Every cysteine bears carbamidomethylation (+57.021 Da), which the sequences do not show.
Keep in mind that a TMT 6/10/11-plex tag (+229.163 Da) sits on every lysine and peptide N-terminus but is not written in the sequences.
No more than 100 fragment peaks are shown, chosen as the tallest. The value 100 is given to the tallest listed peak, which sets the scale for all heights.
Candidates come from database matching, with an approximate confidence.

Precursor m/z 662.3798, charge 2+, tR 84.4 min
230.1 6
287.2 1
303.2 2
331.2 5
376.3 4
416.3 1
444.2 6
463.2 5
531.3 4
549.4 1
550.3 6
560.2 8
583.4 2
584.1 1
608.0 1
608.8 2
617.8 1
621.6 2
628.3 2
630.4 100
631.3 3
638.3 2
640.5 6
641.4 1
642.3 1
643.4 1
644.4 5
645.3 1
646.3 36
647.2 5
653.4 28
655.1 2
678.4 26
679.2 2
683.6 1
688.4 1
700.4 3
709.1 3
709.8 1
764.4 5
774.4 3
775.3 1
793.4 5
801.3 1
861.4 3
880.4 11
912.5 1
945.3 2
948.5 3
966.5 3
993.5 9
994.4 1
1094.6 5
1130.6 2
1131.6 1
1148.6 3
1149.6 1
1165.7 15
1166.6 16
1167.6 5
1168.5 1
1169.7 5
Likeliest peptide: TLSDQSSK, probability 0.99
Chemical formula: C50[13C]8H100N12[15N]2O20
Calculated monoisotopic mass: 1322.7447 Da
Bonds covered: 7 of 7
Peaks accounted for: 376.3 [y_1], 463.2 [y_2], 550.3 [y_3], 678.4 [y_4], 793.4 [y_5], 880.4 [y_6], 993.5 [y_7], 331.2 [b_1], 444.2 [b_2], 531.3 [b_3], 646.3 [b_4], 774.4 [b_5], 861.4 [b_6], 948.5 [b_7], 628.3 [b_4-H2O], 653.4 [p-H2O^2+], 647.2 [b_4 isotope], 679.2 [y_4 isotope], 775.3 [b_5 isotope], 994.4 [y_7 isotope]

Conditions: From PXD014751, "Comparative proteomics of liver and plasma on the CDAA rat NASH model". The sample originates from Rattus norvegicus. Sample details: strain: Han Wistar (RjHan:WI); time: 12 weeks on diet; diet: CDAA and CSAA animals mixed in one TMT plex. Digestion: trypsin. For these measurements the instrument was Orbitrap Fusion Lumos and fragmentation was done by CID. Fragment tolerance: 0.5 m/z.